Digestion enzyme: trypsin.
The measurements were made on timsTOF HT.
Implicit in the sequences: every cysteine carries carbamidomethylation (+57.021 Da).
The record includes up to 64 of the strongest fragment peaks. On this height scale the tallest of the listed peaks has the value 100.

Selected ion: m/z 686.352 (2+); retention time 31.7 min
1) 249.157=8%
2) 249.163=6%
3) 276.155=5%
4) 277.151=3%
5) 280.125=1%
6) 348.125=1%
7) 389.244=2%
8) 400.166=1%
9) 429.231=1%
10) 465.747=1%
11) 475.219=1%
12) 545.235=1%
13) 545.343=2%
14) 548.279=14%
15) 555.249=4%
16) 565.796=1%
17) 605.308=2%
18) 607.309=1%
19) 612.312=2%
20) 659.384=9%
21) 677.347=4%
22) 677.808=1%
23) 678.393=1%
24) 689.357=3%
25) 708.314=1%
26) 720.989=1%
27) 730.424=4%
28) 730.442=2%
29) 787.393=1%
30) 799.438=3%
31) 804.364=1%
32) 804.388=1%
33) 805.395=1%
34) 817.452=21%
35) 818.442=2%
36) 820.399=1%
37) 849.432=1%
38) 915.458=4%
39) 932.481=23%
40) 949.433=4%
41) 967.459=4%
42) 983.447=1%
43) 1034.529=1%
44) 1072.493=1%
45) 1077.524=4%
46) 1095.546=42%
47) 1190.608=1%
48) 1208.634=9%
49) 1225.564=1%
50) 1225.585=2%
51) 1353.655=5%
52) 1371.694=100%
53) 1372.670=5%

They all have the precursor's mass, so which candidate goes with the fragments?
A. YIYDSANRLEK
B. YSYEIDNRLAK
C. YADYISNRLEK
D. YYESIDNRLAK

Selected: A, YIYDSANRLEK. b and y ions matched to peaks: 14 for A, 2 for B, 7 for C and 2 for D.

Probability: 99%
Labelled peaks: 1371.694 -> prec; 1095.546 -> y9; 932.481 -> y8; 817.452 -> y7; 548.279 -> y9(2+); 1208.634 -> y10; 659.384 -> y5; 249.157 -> a2; 276.155 -> y2; 555.249 -> b4; 1077.524 -> y9-H2O; 915.458 -> y8-NH3; 677.347 -> prec-H2O(2+); 730.424 -> y6; 277.151 -> b2; 799.438 -> y7-H2O; 545.343 -> y4; 1225.585 -> b10; 389.244 -> y3; 983.447 -> b8; 1190.608 -> y10-H2O